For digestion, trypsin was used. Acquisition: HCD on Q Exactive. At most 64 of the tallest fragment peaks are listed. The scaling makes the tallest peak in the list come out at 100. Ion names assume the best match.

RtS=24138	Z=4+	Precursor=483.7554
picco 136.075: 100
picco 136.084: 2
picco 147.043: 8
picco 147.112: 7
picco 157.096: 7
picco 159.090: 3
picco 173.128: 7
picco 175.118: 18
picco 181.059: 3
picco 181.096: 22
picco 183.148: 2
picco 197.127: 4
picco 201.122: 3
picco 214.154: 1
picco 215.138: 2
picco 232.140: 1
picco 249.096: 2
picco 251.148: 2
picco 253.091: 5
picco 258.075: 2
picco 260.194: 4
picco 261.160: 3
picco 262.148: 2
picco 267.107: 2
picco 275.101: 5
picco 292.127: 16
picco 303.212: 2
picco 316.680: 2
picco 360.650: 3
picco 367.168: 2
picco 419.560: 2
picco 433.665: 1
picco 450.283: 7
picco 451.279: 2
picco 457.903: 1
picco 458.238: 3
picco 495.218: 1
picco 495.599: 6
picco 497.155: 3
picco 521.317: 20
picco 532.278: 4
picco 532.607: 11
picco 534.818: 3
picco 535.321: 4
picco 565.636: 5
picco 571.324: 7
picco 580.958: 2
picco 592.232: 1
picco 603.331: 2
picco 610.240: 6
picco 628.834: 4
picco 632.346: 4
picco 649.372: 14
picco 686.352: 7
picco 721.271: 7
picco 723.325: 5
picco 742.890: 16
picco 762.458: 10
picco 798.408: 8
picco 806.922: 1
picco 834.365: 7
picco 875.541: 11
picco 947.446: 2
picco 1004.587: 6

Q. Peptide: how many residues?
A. 16 residues long.

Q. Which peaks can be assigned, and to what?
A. 136.075: Imm-Y | 157.096: b2 | 175.118: y1 | 249.096: internal HE-18 | 253.091: internal DH | 261.160: y4^2+ | 267.107: internal HE | 292.127: internal YQ | 303.212: y2 | 316.680: y5-17^2+ | 419.560: y10^3+ | 450.283: y3 | 457.903: y11^3+ | 495.218: internal DHEL | 495.599: y12^3+ | 521.317: y4 | 571.324: y9^2+ | 628.834: y10^2+ | 632.346: y5-17 | 649.372: y5 | 686.352: y11^2+ | 742.890: y12^2+ | 762.458: y6 | 798.408: y13-17^2+ | 806.922: y13^2+ | 875.541: y7 | 1004.587: y8

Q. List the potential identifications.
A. GVYQLDDHELLQAFKR
Chance of being right: 99%

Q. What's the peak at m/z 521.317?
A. The peak at m/z 521.317 is the ion y4, which here means the last 4 residues (AFKR), charge 1+.

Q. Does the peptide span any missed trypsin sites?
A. Count: 1. Location: after K15.

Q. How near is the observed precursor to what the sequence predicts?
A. The deviation from the calculated m/z of 483.7548 is +1.2 ppm.